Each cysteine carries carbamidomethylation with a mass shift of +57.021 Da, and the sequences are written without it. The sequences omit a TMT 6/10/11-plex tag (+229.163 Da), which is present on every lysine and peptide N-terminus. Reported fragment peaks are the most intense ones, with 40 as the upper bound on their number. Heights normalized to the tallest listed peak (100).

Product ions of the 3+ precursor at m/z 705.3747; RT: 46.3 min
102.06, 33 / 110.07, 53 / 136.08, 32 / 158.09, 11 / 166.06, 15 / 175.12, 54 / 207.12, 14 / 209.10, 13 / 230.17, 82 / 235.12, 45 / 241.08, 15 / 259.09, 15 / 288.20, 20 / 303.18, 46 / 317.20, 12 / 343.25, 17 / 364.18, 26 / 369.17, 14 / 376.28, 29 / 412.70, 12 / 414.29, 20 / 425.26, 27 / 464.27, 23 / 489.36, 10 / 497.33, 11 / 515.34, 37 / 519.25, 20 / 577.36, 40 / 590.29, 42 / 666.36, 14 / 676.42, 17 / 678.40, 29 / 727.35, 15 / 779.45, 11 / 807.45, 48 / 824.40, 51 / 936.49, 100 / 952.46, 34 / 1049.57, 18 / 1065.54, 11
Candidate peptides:
1. LATYEEILGAPHASEQR: 0.99
Modifications: only the fixed ones
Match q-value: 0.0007
Measured neutral mass: 2113.102 Da
Fragment ions:
102.06 imm E
110.07 imm H
136.08 imm Y
158.09 y1-NH3
175.12 y1
207.12 int(PH-CO)
209.10 int(HA)
230.17 cleaved tag
235.12 int(PH)
241.08 int(EE-H2O)
259.09 int(EE)
303.18 y2
343.25 b1
364.18 y6^2
412.70 y7^2
414.29 b2
497.33 b3-H2O
515.34 b3
519.25 y4
590.29 y5
678.40 b4
727.35 y6
779.45 a5
807.45 b5
824.40 y7
936.49 b6
952.46 y9
1049.57 b7
1065.54 y10

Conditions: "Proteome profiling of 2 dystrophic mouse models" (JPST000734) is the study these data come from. The sample was sourced from Mus musculus. Sample conditions: strain: C57BL/6 background; material: tibialis anterior muscle; health: mixed: healthy and Duchenne muscular dystrophy models; time: 16 weeks of age; multiplexed genotypes: wild type, mdx, mdx52 (3 mice each); fraction: IEF fraction 62. The digestion used trypsin. Instrument: Q Exactive; fragmentation: HCD.